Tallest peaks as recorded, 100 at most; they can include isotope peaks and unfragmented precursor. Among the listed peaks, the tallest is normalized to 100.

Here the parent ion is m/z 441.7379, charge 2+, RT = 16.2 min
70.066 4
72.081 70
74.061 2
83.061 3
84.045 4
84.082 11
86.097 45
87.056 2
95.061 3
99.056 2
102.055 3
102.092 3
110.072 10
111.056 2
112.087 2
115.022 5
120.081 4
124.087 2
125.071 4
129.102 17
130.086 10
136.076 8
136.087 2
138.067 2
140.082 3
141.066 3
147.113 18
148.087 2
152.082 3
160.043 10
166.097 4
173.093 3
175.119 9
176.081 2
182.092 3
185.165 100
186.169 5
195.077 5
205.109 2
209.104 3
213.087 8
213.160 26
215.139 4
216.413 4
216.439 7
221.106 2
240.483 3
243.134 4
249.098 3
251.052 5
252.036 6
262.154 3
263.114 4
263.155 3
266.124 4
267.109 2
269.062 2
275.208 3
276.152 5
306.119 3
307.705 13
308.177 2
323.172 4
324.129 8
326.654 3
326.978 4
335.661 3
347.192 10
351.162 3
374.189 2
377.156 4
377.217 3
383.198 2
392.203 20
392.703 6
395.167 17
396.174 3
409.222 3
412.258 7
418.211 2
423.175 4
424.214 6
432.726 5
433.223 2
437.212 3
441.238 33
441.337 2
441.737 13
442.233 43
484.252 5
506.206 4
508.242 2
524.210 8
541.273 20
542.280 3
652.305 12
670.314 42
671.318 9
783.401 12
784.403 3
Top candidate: VLEGHAEK
Confidence: 99%
Modified residues: none; Precursor mass error: +0.6 ppm; Intensity explained: 63%; Backbone bonds with an ion: 7 of 7; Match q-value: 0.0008; From protein: Lupus La protein homolog (Ssb, P32067); Protein positions: 304-311; Organism: Mus musculus; Precursor neutral mass: 881.461 Da; Order taken from the database: none
Fragment assignments: 72.081 (immonium V), 84.045 (immonium E-H2O), 84.082 (immonium K-NH3), 86.097 (immonium L/I), 102.055 (immonium E), 110.072 (immonium H), 129.102 (y1-H2O), 130.086 (y1-NH3), 147.113 (y1), 185.165 (a2), 186.169 (a2 iso1), 209.104 (internal HA), 213.160 (b2), 215.139 (internal LE-CO), 243.134 (internal LE), 266.124 (internal GHA), 276.152 (y2), 306.119 (internal EGH-H2O), 324.129 (internal EGH), 326.654 (y6-H2O^2), 335.661 (y6^2), 347.192 (y3), 383.198 (y7-H2O^2), 392.203 (y7^2), 392.703 (y7^2 iso1), 395.167 (internal EGHA), 396.174 (internal EGHA iso1), 437.212 (internal LEGH), 441.737 (p^2), 484.252 (y4), 541.273 (y5), 542.280 (y5 iso1), 652.305 (y6-H2O), 670.314 (y6), 671.318 (y6 iso1), 783.401 (y7), 784.403 (y7 iso1)

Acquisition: Sample origin: Mus musculus. Experimental condition: strain: C57BL/6; material: jejunum enterocytes. Digestion of the proteins employed trypsin. Precursors were fragmented using HCD.